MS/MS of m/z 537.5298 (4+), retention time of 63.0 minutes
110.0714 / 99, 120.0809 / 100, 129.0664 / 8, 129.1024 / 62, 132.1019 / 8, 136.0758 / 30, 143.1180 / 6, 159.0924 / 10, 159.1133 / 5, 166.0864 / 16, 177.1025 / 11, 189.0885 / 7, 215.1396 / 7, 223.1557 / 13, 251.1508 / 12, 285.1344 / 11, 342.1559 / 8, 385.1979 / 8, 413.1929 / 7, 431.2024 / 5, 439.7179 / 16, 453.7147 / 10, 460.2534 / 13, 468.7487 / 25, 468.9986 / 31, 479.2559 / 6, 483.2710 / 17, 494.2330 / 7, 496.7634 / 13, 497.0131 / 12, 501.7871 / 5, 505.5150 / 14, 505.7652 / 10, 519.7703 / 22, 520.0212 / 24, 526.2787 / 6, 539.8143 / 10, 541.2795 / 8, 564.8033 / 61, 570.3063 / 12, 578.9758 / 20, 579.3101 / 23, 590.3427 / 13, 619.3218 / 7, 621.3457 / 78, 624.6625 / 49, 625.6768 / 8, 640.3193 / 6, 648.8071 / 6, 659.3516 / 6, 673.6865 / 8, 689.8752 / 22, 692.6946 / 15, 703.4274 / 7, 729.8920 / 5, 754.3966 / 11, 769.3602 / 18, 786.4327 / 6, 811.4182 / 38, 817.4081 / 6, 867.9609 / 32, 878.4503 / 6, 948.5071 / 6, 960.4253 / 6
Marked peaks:
- y7^2, 483.2710
- y8^2, 564.8033
- y9^2, 621.3457
- y10^2, 689.8752
- y10^3, 460.2534
- y11^2, 754.3966
- y12^2, 811.4182
- y12^3, 541.2795
- y13^2, 867.9609
- y13^3, 578.9758
- y14^3, 624.6625
- y14^4, 468.7487
- y15^3, 673.6865
- y15^4, 505.5150
- y16^3, 692.6946
- y16^4, 519.7703
- b2, 129.0664
- b4, 413.1929
- b5, 526.2787
- b6, 640.3193
- b7, 769.3602
- b8^2, 453.7147
- b11^2, 648.8071
- y4-NH3, 590.3427
- y5-NH3, 703.4274
- y7-NH3, 948.5071
- a4, 385.1979
- internal HL-CO, 223.1557
- internal HL, 251.1508
- internal FH, 285.1344
- internal GFH, 342.1559
- internal HLNE, 494.2330
- imm H, 110.0714
- imm F, 120.0809
- imm Y, 136.0758
- y14^4 13C, 468.9986
- y15^4 13C, 505.7652
- y16^4 13C, 520.0212
- y13^3 13C, 579.3101
Possible sequences:
  AGFHLNEHLYNMIIRRY 0.99
Modifications: none | Chemical formula: C98H147N29O24S | Calculated mass: 2146.0894 Da | Intensity explained: 77% | Bond coverage: 11 of 16 | Taxon: Homo sapiens | Precursor neutral mass: 2146.090 Da | Residues the ladder does not order: M12-Y17

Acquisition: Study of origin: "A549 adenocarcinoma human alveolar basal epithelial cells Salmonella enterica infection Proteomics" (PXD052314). Species in the dataset: Escherichia coli and Homo sapiens. Conditions of this sample: strain: A549; material: cells. The peptides under study were measured in the absence of a protease digestion step. Acquired on Orbitrap Exploris 480 with HCD.